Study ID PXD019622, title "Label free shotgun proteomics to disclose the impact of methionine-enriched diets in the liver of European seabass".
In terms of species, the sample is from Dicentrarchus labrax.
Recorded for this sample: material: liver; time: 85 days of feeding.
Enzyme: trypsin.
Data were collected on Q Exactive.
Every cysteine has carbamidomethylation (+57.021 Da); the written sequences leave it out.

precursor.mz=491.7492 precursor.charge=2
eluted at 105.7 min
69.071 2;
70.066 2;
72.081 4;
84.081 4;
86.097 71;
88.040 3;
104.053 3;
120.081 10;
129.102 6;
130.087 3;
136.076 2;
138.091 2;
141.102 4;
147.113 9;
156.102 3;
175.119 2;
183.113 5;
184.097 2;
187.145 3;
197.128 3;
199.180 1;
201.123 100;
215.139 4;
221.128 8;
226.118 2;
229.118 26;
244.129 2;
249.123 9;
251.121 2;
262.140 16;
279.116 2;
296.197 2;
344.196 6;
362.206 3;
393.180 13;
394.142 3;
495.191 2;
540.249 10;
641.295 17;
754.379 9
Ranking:
#1 DLITFMDK (99%)
Modified residues: none
Theoretical neutral mass: 981.4841 Da
Bonds covered: 6 of 7
From protein: AB hydrolase-1 domain-containing protein (ephx2, A0A8C4DTQ7)
Taxon: Dicentrarchus labrax
Residues whose order the peaks leave open: D1-L2
Peak identities:
| m/z | ion |
|---|---|
| 84.081 | immonium K-NH3 |
| 86.097 | immonium L/I |
| 88.040 | a1 |
| 104.053 | immonium M |
| 120.081 | immonium F |
| 129.102 | y1-H2O |
| 130.087 | y1-NH3 |
| 147.113 | y1 |
| 187.145 | internal IT-CO |
| 197.128 | internal IT-H2O |
| 201.123 | a2 |
| 215.139 | internal IT |
| 221.128 | internal TF-CO |
| 229.118 | b2 |
| 244.129 | y2-H2O |
| 249.123 | internal TF |
| 251.121 | internal FM-CO |
| 262.140 | y2 |
| 279.116 | internal FM |
| 344.196 | internal ITF-H2O |
| 362.206 | internal ITF |
| 393.180 | y3 |
| 394.142 | internal FMD |
| 495.191 | internal TFMD |
| 540.249 | y4 |
| 641.295 | y5 |
| 754.379 | y6 |